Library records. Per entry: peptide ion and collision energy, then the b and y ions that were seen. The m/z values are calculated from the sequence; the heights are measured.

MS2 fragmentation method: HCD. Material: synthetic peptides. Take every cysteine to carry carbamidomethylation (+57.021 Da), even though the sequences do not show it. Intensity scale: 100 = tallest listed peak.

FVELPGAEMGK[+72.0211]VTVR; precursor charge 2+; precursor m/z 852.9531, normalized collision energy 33
mass_to_charge = 175.119 | h = 20 | ann = y1
mass_to_charge = 247.144 | h = 78 | ann = b2
mass_to_charge = 274.187 | h = 6 | ann = y2
mass_to_charge = 375.235 | h = 8 | ann = y3
mass_to_charge = 376.187 | h = 67 | ann = b3
mass_to_charge = 474.303 | h = 4 | ann = y4
mass_to_charge = 489.271 | h = 4 | ann = b4
mass_to_charge = 586.324 | h = 3 | ann = b5
mass_to_charge = 608.821 | h = 18 | ann = y11^2+
mass_to_charge = 643.345 | h = 3 | ann = b6
mass_to_charge = 665.363 | h = 3 | ann = y12^2+
mass_to_charge = 674.420 | h = 2 | ann = y5
mass_to_charge = 714.382 | h = 1 | ann = b7
mass_to_charge = 731.441 | h = 16 | ann = y6
mass_to_charge = 862.482 | h = 16 | ann = y7
mass_to_charge = 991.524 | h = 11 | ann = y8
mass_to_charge = 1062.561 | h = 6 | ann = y9
mass_to_charge = 1119.583 | h = 16 | ann = y10
mass_to_charge = 1216.635 | h = 100 | ann = y11
mass_to_charge = 1329.719 | h = 5 | ann = y12
mass_to_charge = 1458.762 | h = 3 | ann = y13

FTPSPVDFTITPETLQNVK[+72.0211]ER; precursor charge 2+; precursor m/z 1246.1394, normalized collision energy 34
mass_to_charge = 175.119 | h = 20 | ann = y1
mass_to_charge = 249.123 | h = 7 | ann = b2
mass_to_charge = 346.176 | h = 5 | ann = b3
mass_to_charge = 744.356 | h = 9 | ann = b7
mass_to_charge = 1059.579 | h = 10 | ann = y8
mass_to_charge = 1285.675 | h = 100 | ann = y10
mass_to_charge = 1386.722 | h = 47 | ann = y11
mass_to_charge = 1499.806 | h = 21 | ann = y12
mass_to_charge = 1600.854 | h = 17 | ann = y13
mass_to_charge = 1747.922 | h = 15 | ann = y14
mass_to_charge = 1862.949 | h = 8 | ann = y15

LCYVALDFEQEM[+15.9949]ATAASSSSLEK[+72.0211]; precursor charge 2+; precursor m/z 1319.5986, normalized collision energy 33
mass_to_charge = 348.177 | h = 31 | ann = y2
mass_to_charge = 461.261 | h = 79 | ann = y3
mass_to_charge = 722.357 | h = 58 | ann = y6
mass_to_charge = 809.389 | h = 100 | ann = y7
mass_to_charge = 880.426 | h = 77 | ann = y8
mass_to_charge = 951.463 | h = 65 | ann = y9
mass_to_charge = 1052.511 | h = 91 | ann = y10
mass_to_charge = 1270.583 | h = 40 | ann = y12

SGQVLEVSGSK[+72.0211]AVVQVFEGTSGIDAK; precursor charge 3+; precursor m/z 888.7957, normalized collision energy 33
mass_to_charge = 145.061 | h = 19 | ann = b2
mass_to_charge = 147.113 | h = 69 | ann = y1
mass_to_charge = 218.150 | h = 48 | ann = y2
mass_to_charge = 273.119 | h = 93 | ann = b3
mass_to_charge = 333.177 | h = 39 | ann = y3
mass_to_charge = 372.188 | h = 42 | ann = b4
mass_to_charge = 485.272 | h = 21 | ann = b5
mass_to_charge = 503.282 | h = 27 | ann = y5
mass_to_charge = 590.314 | h = 35 | ann = y6
mass_to_charge = 608.314 | h = 13 | ann = b12^2+
mass_to_charge = 614.314 | h = 33 | ann = b6
mass_to_charge = 713.383 | h = 24 | ann = b7
mass_to_charge = 748.384 | h = 92 | ann = y8
mass_to_charge = 800.415 | h = 10 | ann = b8
mass_to_charge = 857.436 | h = 11 | ann = b9
mass_to_charge = 877.426 | h = 38 | ann = y9
mass_to_charge = 944.468 | h = 9 | ann = b10
mass_to_charge = 1024.495 | h = 100 | ann = y10
mass_to_charge = 1090.558 | h = 25 | ann = y21^2+
mass_to_charge = 1123.563 | h = 54 | ann = y11
mass_to_charge = 1144.584 | h = 21 | ann = b11
mass_to_charge = 1215.622 | h = 20 | ann = b12
mass_to_charge = 1251.622 | h = 28 | ann = y12
mass_to_charge = 1314.690 | h = 18 | ann = b13
mass_to_charge = 1350.690 | h = 32 | ann = y13
mass_to_charge = 1449.758 | h = 12 | ann = y14

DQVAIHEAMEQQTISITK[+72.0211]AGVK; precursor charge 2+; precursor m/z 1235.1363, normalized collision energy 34
mass_to_charge = 147.113 | h = 26 | ann = y1
mass_to_charge = 244.093 | h = 78 | ann = b2
mass_to_charge = 303.203 | h = 42 | ann = y3
mass_to_charge = 343.161 | h = 91 | ann = b3
mass_to_charge = 374.240 | h = 54 | ann = y4
mass_to_charge = 414.198 | h = 100 | ann = b4
mass_to_charge = 527.282 | h = 18 | ann = b5
mass_to_charge = 574.356 | h = 35 | ann = y5
mass_to_charge = 664.341 | h = 40 | ann = b6
mass_to_charge = 675.404 | h = 37 | ann = y6
mass_to_charge = 793.384 | h = 40 | ann = b7
mass_to_charge = 864.421 | h = 30 | ann = b8
mass_to_charge = 875.520 | h = 35 | ann = y8
mass_to_charge = 1252.563 | h = 16 | ann = b11
mass_to_charge = 1474.811 | h = 18 | ann = y13
mass_to_charge = 1605.852 | h = 15 | ann = y14

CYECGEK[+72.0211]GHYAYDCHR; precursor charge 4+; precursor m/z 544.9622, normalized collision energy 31
mass_to_charge = 156.593 | h = 6 | ann = y2^2+
mass_to_charge = 175.119 | h = 100 | ann = y1
mass_to_charge = 236.608 | h = 1 | ann = y3^2+
mass_to_charge = 312.178 | h = 29 | ann = y2
mass_to_charge = 589.743 | h = 11 | ann = y9^2+
mass_to_charge = 782.833 | h = 18 | ann = y12^2+
mass_to_charge = 984.399 | h = 2 | ann = y7
mass_to_charge = 1178.480 | h = 6 | ann = y9

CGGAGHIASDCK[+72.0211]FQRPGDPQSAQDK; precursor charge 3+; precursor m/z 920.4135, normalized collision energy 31
mass_to_charge = 147.113 | h = 12 | ann = y1
mass_to_charge = 262.140 | h = 13 | ann = y2
mass_to_charge = 275.081 | h = 6 | ann = b3
mass_to_charge = 390.198 | h = 10 | ann = y3
mass_to_charge = 403.139 | h = 10 | ann = b5
mass_to_charge = 461.235 | h = 8 | ann = y4
mass_to_charge = 521.744 | h = 4 | ann = y10^2+
mass_to_charge = 737.358 | h = 6 | ann = y13^2+
mass_to_charge = 773.379 | h = 100 | ann = y7
mass_to_charge = 781.330 | h = 20 | ann = b14^2+
mass_to_charge = 945.427 | h = 16 | ann = y9
mass_to_charge = 1042.457 | h = 11 | ann = b19^2+
mass_to_charge = 1042.480 | h = 3 | ann = y10
mass_to_charge = 1207.561 | h = 14 | ann = y21^2+
mass_to_charge = 1307.064 | h = 3 | ann = b24^2+

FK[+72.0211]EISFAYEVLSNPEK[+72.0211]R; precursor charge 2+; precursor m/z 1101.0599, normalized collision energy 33
mass_to_charge = 175.119 | h = 100 | ann = y1
mass_to_charge = 348.192 | h = 15 | ann = b2
mass_to_charge = 477.234 | h = 11 | ann = b3
mass_to_charge = 601.330 | h = 5 | ann = y4
mass_to_charge = 715.373 | h = 5 | ann = y5
mass_to_charge = 802.405 | h = 7 | ann = y6
mass_to_charge = 915.489 | h = 8 | ann = y7
mass_to_charge = 1014.558 | h = 4 | ann = y8
mass_to_charge = 1058.519 | h = 12 | ann = b8
mass_to_charge = 1306.664 | h = 9 | ann = y10
mass_to_charge = 1377.701 | h = 6 | ann = y11
mass_to_charge = 1611.801 | h = 9 | ann = y13

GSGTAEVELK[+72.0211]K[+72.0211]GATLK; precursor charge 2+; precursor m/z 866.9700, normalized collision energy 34
mass_to_charge = 145.061 | h = 9 | ann = b2
mass_to_charge = 147.113 | h = 19 | ann = y1
mass_to_charge = 202.082 | h = 4 | ann = b3
mass_to_charge = 260.197 | h = 15 | ann = y2
mass_to_charge = 303.130 | h = 13 | ann = b4
mass_to_charge = 361.245 | h = 24 | ann = y3
mass_to_charge = 374.167 | h = 9 | ann = b5
mass_to_charge = 432.282 | h = 16 | ann = y4
mass_to_charge = 489.303 | h = 78 | ann = y5
mass_to_charge = 501.813 | h = 2 | ann = y8^2+
mass_to_charge = 503.210 | h = 10 | ann = b6
mass_to_charge = 602.278 | h = 4 | ann = b7
mass_to_charge = 689.419 | h = 72 | ann = y6
mass_to_charge = 731.321 | h = 4 | ann = b8
mass_to_charge = 844.405 | h = 3 | ann = b9
mass_to_charge = 889.535 | h = 61 | ann = y7
mass_to_charge = 1002.619 | h = 54 | ann = y8
mass_to_charge = 1044.521 | h = 2 | ann = b10
mass_to_charge = 1131.662 | h = 100 | ann = y9
mass_to_charge = 1230.730 | h = 66 | ann = y10
mass_to_charge = 1359.773 | h = 44 | ann = y11
mass_to_charge = 1430.810 | h = 21 | ann = y12

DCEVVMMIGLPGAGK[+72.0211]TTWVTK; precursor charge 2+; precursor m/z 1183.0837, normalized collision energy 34
mass_to_charge = 147.113 | h = 8 | ann = y1
mass_to_charge = 248.160 | h = 12 | ann = y2
mass_to_charge = 347.229 | h = 7 | ann = y3
mass_to_charge = 533.308 | h = 10 | ann = y4
mass_to_charge = 609.330 | h = 2 | ann = y11^2+
mass_to_charge = 634.356 | h = 13 | ann = y5
mass_to_charge = 735.404 | h = 14 | ann = y6
mass_to_charge = 935.520 | h = 3 | ann = y7
mass_to_charge = 992.541 | h = 9 | ann = y8
mass_to_charge = 1063.578 | h = 4 | ann = y9
mass_to_charge = 1120.600 | h = 5 | ann = y10
mass_to_charge = 1217.652 | h = 100 | ann = y11
mass_to_charge = 1330.737 | h = 10 | ann = y12
mass_to_charge = 1387.758 | h = 25 | ann = y13
mass_to_charge = 1500.842 | h = 7 | ann = y14
mass_to_charge = 1631.883 | h = 3 | ann = y15
mass_to_charge = 1762.923 | h = 3 | ann = y16
mass_to_charge = 1861.991 | h = 1 | ann = y17

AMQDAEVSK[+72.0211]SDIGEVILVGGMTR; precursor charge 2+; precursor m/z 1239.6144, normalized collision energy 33
mass_to_charge = 175.119 | h = 18 | ann = y1
mass_to_charge = 203.085 | h = 7 | ann = b2
mass_to_charge = 276.167 | h = 6 | ann = y2
mass_to_charge = 331.143 | h = 8 | ann = b3
mass_to_charge = 407.207 | h = 2 | ann = y3
mass_to_charge = 446.170 | h = 13 | ann = b4
mass_to_charge = 464.229 | h = 7 | ann = y4
mass_to_charge = 517.208 | h = 10 | ann = b5
mass_to_charge = 521.250 | h = 100 | ann = y5
mass_to_charge = 620.318 | h = 38 | ann = y6
mass_to_charge = 646.250 | h = 19 | ann = b6
mass_to_charge = 733.403 | h = 48 | ann = y7
mass_to_charge = 745.319 | h = 9 | ann = b7
mass_to_charge = 832.351 | h = 5 | ann = b8
mass_to_charge = 846.487 | h = 28 | ann = y8
mass_to_charge = 945.555 | h = 20 | ann = y9
mass_to_charge = 1074.598 | h = 7 | ann = y10
mass_to_charge = 1131.619 | h = 60 | ann = y11
mass_to_charge = 1244.703 | h = 38 | ann = y12
mass_to_charge = 1359.730 | h = 25 | ann = y13
mass_to_charge = 1446.762 | h = 54 | ann = y14
mass_to_charge = 1646.878 | h = 22 | ann = y15
mass_to_charge = 1733.910 | h = 57 | ann = y16
mass_to_charge = 1832.979 | h = 16 | ann = y17
mass_to_charge = 1962.021 | h = 4 | ann = y18

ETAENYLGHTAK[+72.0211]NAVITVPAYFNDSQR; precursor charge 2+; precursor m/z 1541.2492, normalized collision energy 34
mass_to_charge = 175.119 | h = 10 | ann = y1
mass_to_charge = 303.178 | h = 2 | ann = y2
mass_to_charge = 390.210 | h = 30 | ann = y3
mass_to_charge = 505.237 | h = 4 | ann = y4
mass_to_charge = 545.220 | h = 2 | ann = b5
mass_to_charge = 619.279 | h = 6 | ann = y5
mass_to_charge = 708.284 | h = 4 | ann = b6
mass_to_charge = 766.348 | h = 8 | ann = y6
mass_to_charge = 821.368 | h = 1 | ann = b7
mass_to_charge = 878.389 | h = 1 | ann = b8
mass_to_charge = 929.411 | h = 5 | ann = y7
mass_to_charge = 1000.448 | h = 4 | ann = y8
mass_to_charge = 1015.448 | h = 9 | ann = b9
mass_to_charge = 1097.501 | h = 100 | ann = y9
mass_to_charge = 1102.558 | h = 2 | ann = y19^2+
mass_to_charge = 1116.496 | h = 9 | ann = b10
mass_to_charge = 1187.533 | h = 5 | ann = b11
mass_to_charge = 1196.569 | h = 13 | ann = y10
mass_to_charge = 1297.617 | h = 25 | ann = y11
mass_to_charge = 1387.649 | h = 5 | ann = b12
mass_to_charge = 1410.701 | h = 19 | ann = y12
mass_to_charge = 1501.692 | h = 5 | ann = b13
mass_to_charge = 1509.770 | h = 8 | ann = y13
mass_to_charge = 1572.729 | h = 5 | ann = b14
mass_to_charge = 1580.807 | h = 6 | ann = y14
mass_to_charge = 1671.797 | h = 5 | ann = b15
mass_to_charge = 1694.850 | h = 9 | ann = y15
mass_to_charge = 1784.881 | h = 2 | ann = b16
mass_to_charge = 1885.929 | h = 1 | ann = b17
mass_to_charge = 1894.966 | h = 5 | ann = y16
mass_to_charge = 1966.003 | h = 4 | ann = y17
mass_to_charge = 1984.997 | h = 1 | ann = b18

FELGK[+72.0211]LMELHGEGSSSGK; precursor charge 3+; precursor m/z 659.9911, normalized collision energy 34
mass_to_charge = 147.113 | h = 9 | ann = y1
mass_to_charge = 204.134 | h = 14 | ann = y2
mass_to_charge = 277.118 | h = 100 | ann = b2
mass_to_charge = 291.166 | h = 12 | ann = y3
mass_to_charge = 378.198 | h = 8 | ann = y4
mass_to_charge = 390.202 | h = 5 | ann = b3
mass_to_charge = 423.191 | h = 17 | ann = y9^2+
mass_to_charge = 447.224 | h = 3 | ann = b4
mass_to_charge = 465.230 | h = 4 | ann = y5
mass_to_charge = 479.733 | h = 7 | ann = y10^2+
mass_to_charge = 522.252 | h = 20 | ann = y6
mass_to_charge = 544.254 | h = 7 | ann = y11^2+
mass_to_charge = 609.775 | h = 23 | ann = y12^2+
mass_to_charge = 647.340 | h = 1 | ann = b5
mass_to_charge = 651.294 | h = 10 | ann = y7
mass_to_charge = 666.317 | h = 32 | ann = y13^2+
mass_to_charge = 708.316 | h = 73 | ann = y8
mass_to_charge = 757.371 | h = 2 | ann = b13^2+
mass_to_charge = 760.424 | h = 1 | ann = b6
mass_to_charge = 794.885 | h = 51 | ann = y15^2+
mass_to_charge = 845.375 | h = 61 | ann = y9
mass_to_charge = 851.427 | h = 30 | ann = y16^2+
mass_to_charge = 915.949 | h = 3 | ann = y17^2+
mass_to_charge = 958.459 | h = 28 | ann = y10
mass_to_charge = 1020.507 | h = 1 | ann = b8
mass_to_charge = 1087.501 | h = 30 | ann = y11
mass_to_charge = 1218.542 | h = 41 | ann = y12
mass_to_charge = 1331.626 | h = 23 | ann = y13
mass_to_charge = 1531.742 | h = 1 | ann = y14
mass_to_charge = 1588.764 | h = 1 | ann = y15

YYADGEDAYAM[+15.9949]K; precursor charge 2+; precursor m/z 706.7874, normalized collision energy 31
mass_to_charge = 147.113 | h = 27 | ann = y1
mass_to_charge = 294.148 | h = 24 | ann = y2
mass_to_charge = 327.134 | h = 100 | ann = b2
mass_to_charge = 365.185 | h = 62 | ann = y3
mass_to_charge = 398.171 | h = 20 | ann = b3
mass_to_charge = 422.181 | h = 4 | ann = y7^2+
mass_to_charge = 508.205 | h = 4 | ann = y9^2+
mass_to_charge = 513.198 | h = 7 | ann = b4
mass_to_charge = 528.249 | h = 24 | ann = y4
mass_to_charge = 599.286 | h = 26 | ann = y5
mass_to_charge = 714.313 | h = 35 | ann = y6
mass_to_charge = 814.289 | h = 1 | ann = b7
mass_to_charge = 843.355 | h = 7 | ann = y7
mass_to_charge = 885.326 | h = 3 | ann = b8
mass_to_charge = 900.377 | h = 30 | ann = y8
mass_to_charge = 1015.404 | h = 49 | ann = y9
mass_to_charge = 1086.441 | h = 80 | ann = y10
mass_to_charge = 1249.504 | h = 11 | ann = y11